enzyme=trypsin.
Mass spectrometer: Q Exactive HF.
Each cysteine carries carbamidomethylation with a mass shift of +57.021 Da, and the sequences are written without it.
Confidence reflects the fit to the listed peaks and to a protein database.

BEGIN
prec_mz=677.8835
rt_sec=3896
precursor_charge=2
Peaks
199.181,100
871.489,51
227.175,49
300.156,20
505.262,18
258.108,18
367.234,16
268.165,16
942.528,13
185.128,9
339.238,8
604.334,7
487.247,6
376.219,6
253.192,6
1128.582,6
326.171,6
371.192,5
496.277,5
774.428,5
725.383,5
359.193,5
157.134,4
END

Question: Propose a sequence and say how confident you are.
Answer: LLADAPGLVEQTK
Chance of being right: 99%

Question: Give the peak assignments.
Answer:
* 199.181 = a2
* 871.489 = y8
* 227.175 = b2
* 300.156 = int LAD
* 505.262 = y4
* 258.108 = int EQ
* 367.234 = int PGLV
* 268.165 = int PGL
* 942.528 = y9
* 185.128 = int LA
* 604.334 = y5
* 487.247 = y4-H2O
* 376.219 = y3
* 1128.582 = y11
* 371.192 = int LADA
* 496.277 = int PGLVE
* 774.428 = y7
* 359.193 = y3-NH3
* 157.134 = int LA-CO

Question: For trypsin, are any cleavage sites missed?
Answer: No site was missed.

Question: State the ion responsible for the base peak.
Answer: m/z 199.181: a2, the first 2 residues (LL), charge 1+, minus CO.